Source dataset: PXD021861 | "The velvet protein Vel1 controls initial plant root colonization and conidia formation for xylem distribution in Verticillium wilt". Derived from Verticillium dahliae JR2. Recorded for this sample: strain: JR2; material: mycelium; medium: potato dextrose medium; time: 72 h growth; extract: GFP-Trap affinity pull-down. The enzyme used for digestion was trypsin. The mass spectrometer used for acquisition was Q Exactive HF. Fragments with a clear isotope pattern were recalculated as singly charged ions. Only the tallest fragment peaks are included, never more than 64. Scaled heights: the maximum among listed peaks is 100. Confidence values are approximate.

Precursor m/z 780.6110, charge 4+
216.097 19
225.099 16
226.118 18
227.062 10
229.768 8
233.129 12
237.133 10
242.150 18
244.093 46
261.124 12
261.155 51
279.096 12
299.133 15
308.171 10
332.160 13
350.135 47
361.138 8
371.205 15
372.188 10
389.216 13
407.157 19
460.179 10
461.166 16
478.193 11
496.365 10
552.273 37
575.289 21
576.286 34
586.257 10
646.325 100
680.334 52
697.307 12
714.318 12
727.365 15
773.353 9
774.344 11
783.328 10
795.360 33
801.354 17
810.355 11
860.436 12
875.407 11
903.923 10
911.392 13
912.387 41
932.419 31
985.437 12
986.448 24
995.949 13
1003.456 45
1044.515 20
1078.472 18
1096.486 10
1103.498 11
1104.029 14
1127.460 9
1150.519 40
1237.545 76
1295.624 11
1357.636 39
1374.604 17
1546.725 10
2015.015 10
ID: SLQDYAVHSQPSPYATHSFAHDQYQNK
Match confidence: almost certain, 99%
Next best: none found
Mass error: -0.7 ppm | Share of listed intensity explained: 47% | Bonds covered: 14 of 26 | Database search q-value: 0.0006 | Stretches of unproven order: S1-H8, S9-Q10, P11-S12, P13-Y14, A15-T16, N26-K27
Identified fragments:
y10: 1237.55
y5: 680.33
y2: 261.16
int DYA: 350.14
y8: 1003.46
y9: 1150.52
y4: 552.27
y6: 795.36
y7: 932.42
y8-NH3: 986.45
int QDY: 407.16
y11: 1374.60
y3-H2O: 371.21
y3: 389.22
y17^2: 995.95
y5-NH3^2: 332.16
b18^2: 985.44
b12-H2O: 1295.62
y19^2: 1103.50
int QDYA: 478.19
y15^2: 903.92
y13: 1546.73
int AVH: 308.17
y3-NH3: 372.19